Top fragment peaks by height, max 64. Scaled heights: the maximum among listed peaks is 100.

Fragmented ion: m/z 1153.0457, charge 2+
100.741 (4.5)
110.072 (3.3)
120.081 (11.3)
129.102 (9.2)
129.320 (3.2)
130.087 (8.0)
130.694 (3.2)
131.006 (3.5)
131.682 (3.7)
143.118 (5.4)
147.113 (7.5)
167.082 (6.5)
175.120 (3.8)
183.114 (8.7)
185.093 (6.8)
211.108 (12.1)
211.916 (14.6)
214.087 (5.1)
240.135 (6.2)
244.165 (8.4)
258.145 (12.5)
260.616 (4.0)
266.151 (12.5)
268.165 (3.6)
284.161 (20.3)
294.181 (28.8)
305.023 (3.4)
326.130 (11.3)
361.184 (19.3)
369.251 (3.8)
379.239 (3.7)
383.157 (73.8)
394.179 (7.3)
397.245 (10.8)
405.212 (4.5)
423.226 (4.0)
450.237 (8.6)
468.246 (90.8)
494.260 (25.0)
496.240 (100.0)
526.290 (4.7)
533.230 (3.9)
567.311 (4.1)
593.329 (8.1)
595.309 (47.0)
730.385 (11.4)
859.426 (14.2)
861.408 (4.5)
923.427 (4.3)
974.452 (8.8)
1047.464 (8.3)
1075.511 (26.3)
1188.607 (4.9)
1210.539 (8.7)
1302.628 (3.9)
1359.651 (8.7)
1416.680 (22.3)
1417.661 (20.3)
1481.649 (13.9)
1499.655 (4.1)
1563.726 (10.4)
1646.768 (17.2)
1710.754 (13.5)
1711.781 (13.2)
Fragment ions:
b(5): 496.240
a(5): 468.246
b(4): 383.157
b(6): 595.309
y(2): 294.181
y(9): 1075.511
y(4): 494.260
y(13): 1416.680
y(7): 859.426
y(15): 1710.754
b(2): 211.108
y(6): 730.385
imm F: 120.081
b(3): 326.130
y(14): 1563.726
y(1)-H2O: 129.102
y(8): 974.452
a(2): 183.114
y(12): 1359.651
y(5): 593.329
y(1)-NH3: 130.087
y(1): 147.113
int(VFM[Oxidation]): 394.179
y(10): 1188.607
y(3)-H2O: 405.212
a(6): 567.311
y(3): 423.226
y(11): 1302.628
imm H: 110.072
Peptide: [Gln->pyro-Glu]-QVDGIVFM[Oxidation]GGNITDEHVAEFK, almost certain, 99%
PTMs: cyclisation to pyroglutamate on the N-terminus and oxidation on M8; Calculated mass: 2304.0732 Da; Precursor mass error: +1.6 ppm; Explained intensity: 68%; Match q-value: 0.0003; From protein: Catabolite control protein A (ccpA, P25144); Protein positions: 117-137; Neutral mass: 2304.077 Da; Residues the ladder does not order: Q1-V2

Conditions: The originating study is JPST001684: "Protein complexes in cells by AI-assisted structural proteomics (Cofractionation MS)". The sample was taken from Bacillus subtilis subsp. subtilis str. 168. Recorded for this sample: strain: 168. Cleavage enzyme: trypsin. Data were collected on Q Exactive.